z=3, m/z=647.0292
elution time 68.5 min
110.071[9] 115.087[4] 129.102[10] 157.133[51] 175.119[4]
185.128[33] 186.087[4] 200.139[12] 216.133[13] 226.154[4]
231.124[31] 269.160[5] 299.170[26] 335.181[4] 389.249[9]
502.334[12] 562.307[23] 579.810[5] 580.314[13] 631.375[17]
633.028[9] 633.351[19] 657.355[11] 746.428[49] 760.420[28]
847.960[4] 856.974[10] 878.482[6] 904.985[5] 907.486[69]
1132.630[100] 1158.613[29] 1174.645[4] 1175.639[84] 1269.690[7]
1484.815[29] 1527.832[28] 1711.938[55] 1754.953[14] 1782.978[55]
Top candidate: LANLSKHPK[Carbamyl]FEEILTR (prob. 0.70); or LANLSK[Carbamyl]HPKFEEILTR (prob. 0.15)
Organism: Mus musculus
Peaks accounted for under the best match: 110.07 is H immonium; 157.13 is a2; 175.12 is y1; 185.13 is b2; 186.09 is AN internal; 216.13 is SK internal; 269.16 is PK[Carbamyl] internal; 299.17 is b3; 389.25 is y3; 502.33 is y4; 579.81 is y9-NH3 2+; 631.38 is y5; 746.43 is b7-H2O; 760.42 is y6; 904.99 is y15-NH3 2+; 907.49 is y7; 1158.61 is y9-NH3; 1175.64 is y9; 1527.83 is y12; 1754.95 is y14

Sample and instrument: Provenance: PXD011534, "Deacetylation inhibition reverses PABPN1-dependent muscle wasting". The biological material was derived from Mus musculus. The study asks how reduced PABPN1 levels cause muscle wasting by comparing proteome and acetylome of mouse muscles expressing shRNA against PABPN1 with control muscles. Acetylated peptides were enriched with anti-acetyl-lysine beads and analysed alongside total proteomes. Sample conditions: genotype: PABPN1 knockdown (shRNA); extract: acetyl-lysine peptide enrichment. Protein cleavage by trypsin. For these measurements the instrument was Q Exactive.